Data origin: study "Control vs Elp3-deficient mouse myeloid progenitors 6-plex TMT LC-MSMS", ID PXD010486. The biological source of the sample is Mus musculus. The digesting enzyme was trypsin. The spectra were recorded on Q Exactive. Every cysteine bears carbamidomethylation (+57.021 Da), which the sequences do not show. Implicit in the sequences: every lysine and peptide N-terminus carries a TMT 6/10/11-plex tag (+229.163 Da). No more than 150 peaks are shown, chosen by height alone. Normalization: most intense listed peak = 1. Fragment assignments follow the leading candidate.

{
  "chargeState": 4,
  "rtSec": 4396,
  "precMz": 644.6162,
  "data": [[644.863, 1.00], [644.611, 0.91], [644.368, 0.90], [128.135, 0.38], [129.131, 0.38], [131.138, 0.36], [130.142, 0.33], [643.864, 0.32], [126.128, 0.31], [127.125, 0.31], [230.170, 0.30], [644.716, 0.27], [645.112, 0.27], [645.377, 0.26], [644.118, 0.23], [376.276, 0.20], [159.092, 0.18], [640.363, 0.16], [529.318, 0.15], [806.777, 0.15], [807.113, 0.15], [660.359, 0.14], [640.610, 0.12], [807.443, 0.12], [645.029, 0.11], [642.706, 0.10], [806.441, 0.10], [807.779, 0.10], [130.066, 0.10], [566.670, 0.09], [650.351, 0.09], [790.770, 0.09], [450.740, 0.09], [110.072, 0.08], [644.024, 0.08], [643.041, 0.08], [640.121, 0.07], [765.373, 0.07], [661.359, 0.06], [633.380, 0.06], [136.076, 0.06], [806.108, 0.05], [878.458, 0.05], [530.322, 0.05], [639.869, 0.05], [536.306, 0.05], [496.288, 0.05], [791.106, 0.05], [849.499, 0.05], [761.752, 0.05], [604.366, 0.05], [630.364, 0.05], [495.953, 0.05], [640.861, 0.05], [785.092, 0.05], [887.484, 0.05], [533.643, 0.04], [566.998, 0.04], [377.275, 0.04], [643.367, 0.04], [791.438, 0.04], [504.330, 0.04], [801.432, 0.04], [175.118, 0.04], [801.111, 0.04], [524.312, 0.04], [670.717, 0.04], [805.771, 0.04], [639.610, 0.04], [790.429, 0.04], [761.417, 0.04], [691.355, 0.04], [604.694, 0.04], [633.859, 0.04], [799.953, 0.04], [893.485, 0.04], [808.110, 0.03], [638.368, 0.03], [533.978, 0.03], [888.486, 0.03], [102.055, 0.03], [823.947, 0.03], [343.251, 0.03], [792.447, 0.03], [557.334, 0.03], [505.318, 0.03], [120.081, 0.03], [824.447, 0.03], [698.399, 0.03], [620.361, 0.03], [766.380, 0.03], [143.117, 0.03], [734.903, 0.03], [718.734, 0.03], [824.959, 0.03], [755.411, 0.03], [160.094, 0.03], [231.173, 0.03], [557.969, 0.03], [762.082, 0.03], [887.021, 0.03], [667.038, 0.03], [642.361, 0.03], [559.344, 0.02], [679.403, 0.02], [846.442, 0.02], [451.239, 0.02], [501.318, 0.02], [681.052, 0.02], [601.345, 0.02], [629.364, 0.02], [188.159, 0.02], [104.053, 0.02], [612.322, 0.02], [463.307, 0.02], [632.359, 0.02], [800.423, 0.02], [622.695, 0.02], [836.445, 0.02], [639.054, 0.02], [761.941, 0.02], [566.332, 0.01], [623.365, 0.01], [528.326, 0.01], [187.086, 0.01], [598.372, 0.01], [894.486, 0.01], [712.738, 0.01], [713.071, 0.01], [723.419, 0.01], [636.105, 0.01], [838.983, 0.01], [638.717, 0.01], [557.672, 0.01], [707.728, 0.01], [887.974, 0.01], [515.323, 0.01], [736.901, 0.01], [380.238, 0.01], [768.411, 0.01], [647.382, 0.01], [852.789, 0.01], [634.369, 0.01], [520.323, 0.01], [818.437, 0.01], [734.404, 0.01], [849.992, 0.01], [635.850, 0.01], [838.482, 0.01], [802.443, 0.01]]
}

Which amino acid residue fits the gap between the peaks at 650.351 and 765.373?
It works out to 115.022, which fits aspartate (D) (residue mass 115.027).

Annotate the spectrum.
  376.276 y1
  536.306 y2
  650.351 y3
  765.373 y4
  878.458 y5
  450.740 b6^2
  495.953 b9^3
  533.643 b10^3
  849.499 b11^2
  566.670 b11^3
  604.366 b12^3
  642.706 b13^3
  640.121 precursor-H2O^4
  640.363 precursor-NH3^4
  102.055 imm E
  230.170 cleaved tag
  126.128 reporter
  127.125 reporter
  128.135 reporter
  129.131 reporter
  130.142 reporter
  131.138 reporter
  231.173 cleaved tag iso1
  451.239 b6^2 iso1
  496.288 b9^3 iso1
  533.978 b10^3 iso1
  640.610 precursor-NH3^4 iso1
  640.861 precursor-NH3^4 iso2
  643.041 b13^3 iso1
  766.380 y4 iso1

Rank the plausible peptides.
NRTPSDVKELVLDNCK, 95%

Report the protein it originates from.
Acidic leucine-rich nuclear phosphoprotein 32 family member A (Anp32a, O35381), residues 13 to 28.

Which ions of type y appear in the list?
y1, y2, y3, y4 and y5.

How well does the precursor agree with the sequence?
The calculated m/z is 644.6175, so the error is -2.0 ppm.